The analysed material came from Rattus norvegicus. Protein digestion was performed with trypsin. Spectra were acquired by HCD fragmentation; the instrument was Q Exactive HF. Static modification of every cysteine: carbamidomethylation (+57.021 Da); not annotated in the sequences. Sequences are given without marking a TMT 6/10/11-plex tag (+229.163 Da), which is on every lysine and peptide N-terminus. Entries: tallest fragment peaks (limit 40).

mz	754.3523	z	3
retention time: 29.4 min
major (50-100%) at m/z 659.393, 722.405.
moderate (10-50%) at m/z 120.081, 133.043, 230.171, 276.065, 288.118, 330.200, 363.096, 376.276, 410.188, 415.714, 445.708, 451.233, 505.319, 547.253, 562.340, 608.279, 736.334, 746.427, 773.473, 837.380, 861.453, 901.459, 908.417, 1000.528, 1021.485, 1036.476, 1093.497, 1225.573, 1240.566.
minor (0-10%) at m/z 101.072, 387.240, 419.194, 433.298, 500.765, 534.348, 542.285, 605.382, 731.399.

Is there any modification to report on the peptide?
No modification to report.

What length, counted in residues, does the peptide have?
Number of residues: 16.

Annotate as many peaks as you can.
- 659.393: y4
- 376.276: y1
- 746.427: y5
- 908.417: b6
- 330.200: y4++
- 562.340: y3
- 120.081: imm. F
- 505.319: y2
- 1036.476: b7
- 230.171: tag ion
- 837.380: b5
- 861.453: y6
- 1021.485: y7
- 1093.497: b8
- 736.334: b4
- 133.043: imm. C(cam)
- 363.096: int CDS
- 276.065: int CD
- 1225.573: y9
- 608.279: b3
- 1240.566: b9
- 101.072: imm. Q

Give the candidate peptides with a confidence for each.
SMCQTAQGFCDSPGEK (confident, 99%)

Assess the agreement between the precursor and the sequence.
Calc. m/z 754.3515, error +1.0 ppm.

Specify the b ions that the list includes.
b3, b4, b5, b6, b7, b8 and b9.